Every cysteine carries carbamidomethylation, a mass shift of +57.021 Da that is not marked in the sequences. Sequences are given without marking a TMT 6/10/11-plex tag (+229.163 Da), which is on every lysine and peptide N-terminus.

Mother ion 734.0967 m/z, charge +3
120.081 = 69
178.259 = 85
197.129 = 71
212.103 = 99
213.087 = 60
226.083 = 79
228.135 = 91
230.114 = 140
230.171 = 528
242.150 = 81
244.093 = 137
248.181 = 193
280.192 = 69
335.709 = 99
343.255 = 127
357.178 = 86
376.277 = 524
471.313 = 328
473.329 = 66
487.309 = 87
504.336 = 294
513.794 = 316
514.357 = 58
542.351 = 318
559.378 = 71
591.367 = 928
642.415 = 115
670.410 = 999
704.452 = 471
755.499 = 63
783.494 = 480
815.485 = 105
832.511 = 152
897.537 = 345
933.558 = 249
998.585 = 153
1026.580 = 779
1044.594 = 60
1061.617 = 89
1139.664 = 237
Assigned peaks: 376.28 (y1+), 504.34 (y2+), 591.37 (y3+), 704.45 (y4+), 832.51 (y5+), 933.56 (y6+), 1061.62 (y7+), 343.26 (b1+), 471.31 (b2+), 542.35 (b3+), 670.41 (b4+), 783.49 (b5+), 897.54 (b6+), 1026.58 (b7+), 1139.66 (b8+), 487.31 (y2-NH3+), 815.49 (y5-NH3+), 1044.59 (y7-NH3+), 514.36 (a3+), 642.42 (a4+), 755.50 (a5+), 998.59 (a7+), 212.10 (internal-QT-H2O), 226.08 (internal-NE-H2O), 228.14 (internal-LN), 230.11 (internal-QT), 242.15 (internal-QL), 244.09 (internal-NE), 357.18 (internal-LNE), 230.17 (intact tag)
Candidate: LQAQLNELQTQLSQK
Conf.: almost certain
Monoisotopic mass: 2199.2629 Da
Error: +2.4 ppm
Explained intensity: 88%
Backbone bonds with an ion: 14 of 14
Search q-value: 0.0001

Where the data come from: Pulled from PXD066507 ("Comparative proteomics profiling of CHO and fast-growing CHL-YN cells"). The sample was obtained from Cricetulus griseus. RIPA lysis, DTT/iodoacetamide, SP3 cleanup, on-bead trypsin digestion, TMT10plex labelling, pooling, basic reversed-phase fractionation into 24 fractions; nanoLC C18 90 min gradient, Orbitrap Fusion Lumos, data-dependent top-15 HCD MS2. The sample: tmt channels: CHO-K1-IgG cells, CHL-YN-IgG cells, lung tissue (triplicates); fraction: 24. Proteolysis: trypsin. Instrument used: Orbitrap Fusion Lumos. Fragmentation used: HCD.